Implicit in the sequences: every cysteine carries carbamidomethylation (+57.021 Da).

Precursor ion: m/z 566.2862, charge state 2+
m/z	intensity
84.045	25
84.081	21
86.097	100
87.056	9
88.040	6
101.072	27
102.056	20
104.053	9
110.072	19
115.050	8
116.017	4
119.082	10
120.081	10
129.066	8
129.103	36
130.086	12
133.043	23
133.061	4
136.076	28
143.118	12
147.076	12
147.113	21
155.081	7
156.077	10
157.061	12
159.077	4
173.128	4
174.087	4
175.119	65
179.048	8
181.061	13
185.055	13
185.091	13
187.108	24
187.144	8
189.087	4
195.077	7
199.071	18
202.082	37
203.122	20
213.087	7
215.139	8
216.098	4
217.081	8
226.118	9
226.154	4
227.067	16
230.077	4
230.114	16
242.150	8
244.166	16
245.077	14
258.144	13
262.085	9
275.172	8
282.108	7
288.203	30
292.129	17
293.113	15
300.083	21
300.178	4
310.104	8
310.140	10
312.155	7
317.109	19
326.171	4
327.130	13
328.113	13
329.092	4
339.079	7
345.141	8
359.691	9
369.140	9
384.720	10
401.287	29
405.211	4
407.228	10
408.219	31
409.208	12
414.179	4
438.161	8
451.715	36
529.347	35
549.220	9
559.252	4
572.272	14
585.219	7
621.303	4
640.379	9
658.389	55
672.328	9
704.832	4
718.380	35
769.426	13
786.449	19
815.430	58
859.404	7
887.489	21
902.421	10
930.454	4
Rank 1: EDTQEQLIR
Certainty: confident
Modifications: none; Chemical formula: C46H78N14O19; Monoisotopic mass: 1130.5568 Da; Precursor error: +1.0 ppm; Protein's organism: Giardia intestinalis; Residues the ladder does not order: E1-D2
Peaks accounted for: 84.045 is immonium E-H2O, 86.097 is immonium L/I, 88.040 is immonium D, 101.072 is immonium Q, 102.056 is a1, 175.119 is y1, 217.081 is a2, 227.067 is b2-H2O, 245.077 is b2, 288.203 is y2, 327.130 is internal-DTQ-H2O, 328.113 is b3-H2O, 345.141 is internal-DTQ, 384.720 is y6-H2O^2, 401.287 is y3, 529.347 is y4, 585.219 is b5-H2O, 640.379 is y5-H2O, 658.389 is y5, 769.426 is y6-NH3, 786.449 is y6, 887.489 is y7

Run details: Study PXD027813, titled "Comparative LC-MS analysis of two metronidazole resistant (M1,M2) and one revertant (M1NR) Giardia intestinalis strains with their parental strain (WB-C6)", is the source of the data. Taxonomy: Giardia lamblia ATCC 50803. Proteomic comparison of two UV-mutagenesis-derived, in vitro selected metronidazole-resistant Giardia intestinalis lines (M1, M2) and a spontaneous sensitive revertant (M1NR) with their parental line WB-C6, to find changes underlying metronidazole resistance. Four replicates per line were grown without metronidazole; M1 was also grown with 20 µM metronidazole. The sample: material: trophozoite cells; medium: TYI-S-33; strain: WB-C6; genotype: parental, metronidazole sensitive. The protease here was trypsin. Instrument = Q Exactive Plus; fragmentation = HCD.